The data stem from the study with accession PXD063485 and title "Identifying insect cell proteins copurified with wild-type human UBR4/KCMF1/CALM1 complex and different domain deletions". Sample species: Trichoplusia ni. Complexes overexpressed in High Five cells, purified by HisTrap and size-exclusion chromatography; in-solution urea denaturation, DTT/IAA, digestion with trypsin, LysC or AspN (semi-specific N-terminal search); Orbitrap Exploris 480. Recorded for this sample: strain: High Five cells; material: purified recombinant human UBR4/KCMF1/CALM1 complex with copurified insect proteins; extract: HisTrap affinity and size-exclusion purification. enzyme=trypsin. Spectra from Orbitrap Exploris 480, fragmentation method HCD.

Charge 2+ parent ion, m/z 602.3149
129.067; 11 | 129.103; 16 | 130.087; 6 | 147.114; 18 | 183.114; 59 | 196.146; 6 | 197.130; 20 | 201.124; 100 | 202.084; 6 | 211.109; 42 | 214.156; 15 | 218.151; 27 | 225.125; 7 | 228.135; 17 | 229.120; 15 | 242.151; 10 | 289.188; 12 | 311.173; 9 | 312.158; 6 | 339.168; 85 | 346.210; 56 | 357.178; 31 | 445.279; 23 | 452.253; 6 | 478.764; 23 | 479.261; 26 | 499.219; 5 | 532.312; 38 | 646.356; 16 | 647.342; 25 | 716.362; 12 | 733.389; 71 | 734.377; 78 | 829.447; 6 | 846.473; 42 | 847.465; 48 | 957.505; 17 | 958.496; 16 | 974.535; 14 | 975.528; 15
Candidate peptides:
- EVQLSN(+0.98)SVGAAK	very high, 98%
Modified residues: deamidation on N6
Precursor error: +0.8 ppm
Intensity explained: 67%
Backbone bonds with an ion: 10 of 11
Neutral mass: 1202.615 Da
Order not fixed by the main ion series: E1-V2
Peak annotations:
y1 147.114
y2 218.151
y3 289.188
y4 346.210
y5 445.279
y6 532.312
y7 647.342
y8 734.377
b2 229.120
b3 357.178
y1-H2O 129.103
y1-NH3 130.087
y8-H2O 716.362
y9-H2O 829.447
y10-H2O 957.505
y10-NH3 958.496
y10-H2O 2+ 479.261
b2-H2O 211.109
b3-H2O 339.168
b4-H2O 452.253
a2 201.124
internal GA 129.067
internal QL-CO 214.156
internal VQ 228.135
internal QL 242.151